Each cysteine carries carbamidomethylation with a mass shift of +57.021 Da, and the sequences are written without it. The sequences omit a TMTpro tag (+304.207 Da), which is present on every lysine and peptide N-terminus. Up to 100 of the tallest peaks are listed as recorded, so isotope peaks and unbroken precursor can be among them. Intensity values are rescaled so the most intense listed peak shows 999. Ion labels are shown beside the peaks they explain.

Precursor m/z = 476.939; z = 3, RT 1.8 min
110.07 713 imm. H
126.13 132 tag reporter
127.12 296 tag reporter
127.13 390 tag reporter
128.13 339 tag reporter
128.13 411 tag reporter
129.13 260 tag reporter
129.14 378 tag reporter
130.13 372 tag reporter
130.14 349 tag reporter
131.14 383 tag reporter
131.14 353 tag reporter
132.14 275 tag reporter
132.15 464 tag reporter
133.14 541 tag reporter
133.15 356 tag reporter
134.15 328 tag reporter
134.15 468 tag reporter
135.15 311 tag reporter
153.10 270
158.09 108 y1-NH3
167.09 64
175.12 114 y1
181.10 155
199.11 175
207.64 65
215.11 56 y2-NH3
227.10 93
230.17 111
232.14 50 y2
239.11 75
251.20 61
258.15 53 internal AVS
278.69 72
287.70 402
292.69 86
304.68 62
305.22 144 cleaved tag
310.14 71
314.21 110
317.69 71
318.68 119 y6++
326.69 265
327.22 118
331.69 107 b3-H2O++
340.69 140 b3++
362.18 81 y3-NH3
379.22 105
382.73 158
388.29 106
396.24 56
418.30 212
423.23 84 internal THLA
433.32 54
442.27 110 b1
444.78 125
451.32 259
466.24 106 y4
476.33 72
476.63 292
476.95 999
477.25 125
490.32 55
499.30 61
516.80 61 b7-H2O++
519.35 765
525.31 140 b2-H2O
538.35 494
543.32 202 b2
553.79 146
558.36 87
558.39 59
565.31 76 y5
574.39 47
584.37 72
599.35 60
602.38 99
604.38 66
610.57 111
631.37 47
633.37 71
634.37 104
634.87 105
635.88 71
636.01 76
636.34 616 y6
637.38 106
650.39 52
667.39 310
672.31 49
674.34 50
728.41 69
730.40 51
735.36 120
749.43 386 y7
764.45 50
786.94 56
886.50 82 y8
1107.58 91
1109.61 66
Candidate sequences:
1. HTHLAVSFGR: 99%
PTMs: only the fixed ones | Theoretical neutral mass: 1427.7958 Da | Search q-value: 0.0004 | Organism: Homo sapiens

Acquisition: The sample derives from Homo sapiens. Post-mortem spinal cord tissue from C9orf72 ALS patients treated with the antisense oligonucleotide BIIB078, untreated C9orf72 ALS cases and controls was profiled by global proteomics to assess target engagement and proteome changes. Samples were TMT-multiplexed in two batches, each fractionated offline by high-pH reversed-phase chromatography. Sample conditions: run type: fraction series; material: spinal cord tissue; extract: high-pH reversed-phase peptide fraction; fraction: 05. The protein sample was treated with trypsin for digestion. These are HCD spectra acquired on Orbitrap Astral.